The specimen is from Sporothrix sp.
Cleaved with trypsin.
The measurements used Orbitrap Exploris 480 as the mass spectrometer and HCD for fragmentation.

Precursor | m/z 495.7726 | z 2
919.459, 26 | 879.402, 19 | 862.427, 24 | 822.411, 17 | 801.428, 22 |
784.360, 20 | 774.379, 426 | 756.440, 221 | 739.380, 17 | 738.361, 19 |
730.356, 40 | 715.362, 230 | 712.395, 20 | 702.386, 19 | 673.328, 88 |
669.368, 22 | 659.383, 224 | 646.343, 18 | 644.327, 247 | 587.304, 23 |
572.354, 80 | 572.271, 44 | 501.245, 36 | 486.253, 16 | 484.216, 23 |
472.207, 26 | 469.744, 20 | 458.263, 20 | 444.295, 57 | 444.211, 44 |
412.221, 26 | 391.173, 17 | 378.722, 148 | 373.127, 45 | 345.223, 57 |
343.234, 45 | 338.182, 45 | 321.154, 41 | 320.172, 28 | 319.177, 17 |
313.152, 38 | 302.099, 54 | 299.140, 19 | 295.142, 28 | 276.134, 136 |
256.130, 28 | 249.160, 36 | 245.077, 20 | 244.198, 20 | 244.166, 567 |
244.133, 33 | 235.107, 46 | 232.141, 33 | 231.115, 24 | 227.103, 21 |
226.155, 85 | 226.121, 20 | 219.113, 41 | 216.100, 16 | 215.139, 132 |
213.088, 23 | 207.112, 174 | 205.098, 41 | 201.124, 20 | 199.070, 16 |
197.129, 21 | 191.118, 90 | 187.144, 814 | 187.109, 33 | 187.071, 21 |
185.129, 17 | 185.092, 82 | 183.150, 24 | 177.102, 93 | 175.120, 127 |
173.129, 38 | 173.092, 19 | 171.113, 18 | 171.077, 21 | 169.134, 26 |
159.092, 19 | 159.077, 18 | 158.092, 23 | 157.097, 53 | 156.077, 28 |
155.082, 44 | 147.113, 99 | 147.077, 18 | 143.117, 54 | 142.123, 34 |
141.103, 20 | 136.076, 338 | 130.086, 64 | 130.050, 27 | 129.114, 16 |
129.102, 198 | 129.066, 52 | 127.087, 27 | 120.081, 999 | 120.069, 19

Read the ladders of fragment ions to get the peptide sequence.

The precursor at m/z 495.7726 with charge 2+ has a neutral mass of 989.531 Da.

y series from the C-terminal end, starting value H2O + H+ (19.018):
y1 175.120: +156.102 = R
y2 232.141: +57.021 = G
y3 345.223: +113.082 = L/I
y4 444.295: +99.072 = V
y5 572.354: +128.059 = Q
y6 659.383: +87.029 = S
y7 756.440: +97.057 = P
Step from the final y ion to the whole peptide (MH+): 234.10 = a gap that could be A + Y, or F + S, or H + P

What the steps support is [234.10]PSQVLGR; they leave the rest open. Read L as L or I.

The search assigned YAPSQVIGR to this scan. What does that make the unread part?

234.10 = YA (calculated 234.100)
The whole peptide comes to 989.529 Da, against 989.531 measured.

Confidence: very high, 99%
Ions assigned: 129.114 is immonium R, 136.076 is immonium Y, 158.092 is y1-NH3, 175.120 is y1, 207.112 is a2, 232.141 is y2, 235.107 is b2, 345.223 is y3, 378.722 is y7 2+, 444.295 is y4, 572.354 is y5, 659.383 is y6, 756.440 is y7
Apparently also in the isolation window: AGFAGEDVPK/2 at m/z 495.75, with 129.066 is b2, 147.113 is y1, 244.166 is y2, 276.134 is b3, 343.234 is y3, 458.263 is y4, 587.304 is y5, 644.327 is y6, 715.362 is y7, 919.459 is y9